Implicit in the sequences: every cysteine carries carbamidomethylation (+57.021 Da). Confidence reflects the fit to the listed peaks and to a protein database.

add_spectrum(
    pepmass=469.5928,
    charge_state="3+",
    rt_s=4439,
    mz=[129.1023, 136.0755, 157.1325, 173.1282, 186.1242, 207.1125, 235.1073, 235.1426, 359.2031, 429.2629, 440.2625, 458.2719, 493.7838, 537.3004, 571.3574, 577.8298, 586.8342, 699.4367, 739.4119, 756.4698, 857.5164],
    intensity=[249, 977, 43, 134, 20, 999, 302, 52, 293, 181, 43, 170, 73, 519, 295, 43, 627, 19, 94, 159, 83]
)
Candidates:
* AYVSETGKIVPSR	secure, 99%
Modifications: none | Molecular formula: C62H103N17O20 | Error: +0.0 ppm | Matched intensity: 89% | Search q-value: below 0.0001 | Organism: Pseudomonas putida | Precursor neutral mass: 1405.757 Da | Residues whose order the peaks leave open: A1-Y2, G7-K8, P11-R13
Fragment annotation:
- 136.08: Imm-Y
- 186.12: int. GK
- 207.11: a_2
- 235.11: b_2
- 359.20: y_3
- 429.26: y_8++
- 440.26: y_4-H2O
- 458.27: y_4
- 493.78: y_9++
- 537.30: y_10++
- 571.36: y_5
- 577.83: y_11-H2O++
- 586.83: y_11++
- 756.47: y_7
- 857.52: y_8

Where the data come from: Organism: Pseudomonas putida KT2440. Experimental condition: strain: PaW85 (KT2440 isogenic); material: whole cells; genotype: rluA deletion; medium: M9 glucose + casamino acids; time: mid-log phase. Protein cleavage by trypsin. The instrument in this experiment was LTQ Orbitrap XL.